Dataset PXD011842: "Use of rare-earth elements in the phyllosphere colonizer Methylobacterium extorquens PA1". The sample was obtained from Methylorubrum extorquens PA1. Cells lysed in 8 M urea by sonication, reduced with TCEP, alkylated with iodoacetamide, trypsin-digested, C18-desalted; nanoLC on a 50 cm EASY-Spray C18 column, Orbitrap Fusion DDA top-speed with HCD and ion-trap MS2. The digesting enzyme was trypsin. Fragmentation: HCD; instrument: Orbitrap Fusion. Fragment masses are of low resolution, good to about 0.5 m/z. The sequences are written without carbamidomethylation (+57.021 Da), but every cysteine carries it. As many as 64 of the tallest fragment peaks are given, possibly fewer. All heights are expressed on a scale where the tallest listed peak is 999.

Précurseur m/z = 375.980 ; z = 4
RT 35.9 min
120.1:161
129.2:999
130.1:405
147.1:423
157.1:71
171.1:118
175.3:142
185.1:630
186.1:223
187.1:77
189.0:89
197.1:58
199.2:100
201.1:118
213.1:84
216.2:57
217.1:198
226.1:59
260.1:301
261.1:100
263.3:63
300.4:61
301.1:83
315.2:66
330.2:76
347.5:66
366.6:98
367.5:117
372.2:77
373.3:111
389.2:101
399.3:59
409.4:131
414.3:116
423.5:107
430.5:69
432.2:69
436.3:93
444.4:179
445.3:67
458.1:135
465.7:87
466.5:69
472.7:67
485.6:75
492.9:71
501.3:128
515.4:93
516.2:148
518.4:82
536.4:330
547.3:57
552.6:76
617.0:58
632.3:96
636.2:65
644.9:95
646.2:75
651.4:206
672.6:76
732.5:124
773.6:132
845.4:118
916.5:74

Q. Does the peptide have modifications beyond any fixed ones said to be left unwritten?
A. No, nothing to report.

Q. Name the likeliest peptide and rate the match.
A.
- VIGKDSKTDIALLK [99%]

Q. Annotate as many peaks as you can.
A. y1 +K at 147.1, y2 +L at 260.1, y3 +L at 373.3, y4 +A at 444.4, y6 +DI at 672.6, y7 +T at 773.6, y10^2 +DSK at 552.6, y12^2 +GK at 644.9, b2 +VI at 213.1, y1-H2O at 129.2, a2 at 185.1, y4 iso1 at 445.3